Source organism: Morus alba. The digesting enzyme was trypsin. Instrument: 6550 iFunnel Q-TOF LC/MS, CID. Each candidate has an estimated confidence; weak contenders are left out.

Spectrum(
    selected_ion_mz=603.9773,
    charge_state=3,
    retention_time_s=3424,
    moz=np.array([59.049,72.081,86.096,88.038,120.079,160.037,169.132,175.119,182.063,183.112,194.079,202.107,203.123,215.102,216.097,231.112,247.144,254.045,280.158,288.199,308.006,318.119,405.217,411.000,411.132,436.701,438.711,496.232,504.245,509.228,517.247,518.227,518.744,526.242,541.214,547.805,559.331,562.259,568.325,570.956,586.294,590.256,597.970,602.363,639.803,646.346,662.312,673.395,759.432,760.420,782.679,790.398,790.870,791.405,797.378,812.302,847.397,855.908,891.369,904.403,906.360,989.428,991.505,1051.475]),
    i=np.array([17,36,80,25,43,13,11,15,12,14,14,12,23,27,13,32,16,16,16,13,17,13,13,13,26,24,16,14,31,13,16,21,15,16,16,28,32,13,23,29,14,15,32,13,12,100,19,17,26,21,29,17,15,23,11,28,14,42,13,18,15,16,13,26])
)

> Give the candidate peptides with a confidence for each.
1) VFDKDQNGFISAAELR, 0.99

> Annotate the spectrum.
y1: 175.119
y2: 288.199
y5: 559.331
y5(2+): 280.158
y6: 646.346
y7: 759.432
y15(2+): 855.908
b2: 247.144
b7: 847.397
b8: 904.403
b9: 1051.475
b9(2+): 526.242
b9-18(2+): 517.247
prec-18(3+): 597.970
imm V: 72.081
imm L/I: 86.096
imm D: 88.038
imm F: 120.079

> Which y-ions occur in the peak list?
y1, y2, y5, y6, y7 and y15.

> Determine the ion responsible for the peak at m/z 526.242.
m/z 526.242 represents b9(2+), namely the first 9 residues (VFDKDQNGF), charge 2+.

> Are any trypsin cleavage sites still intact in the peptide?
Total missed: 1 (after K4).

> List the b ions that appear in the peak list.
b2, b7, b8 and b9.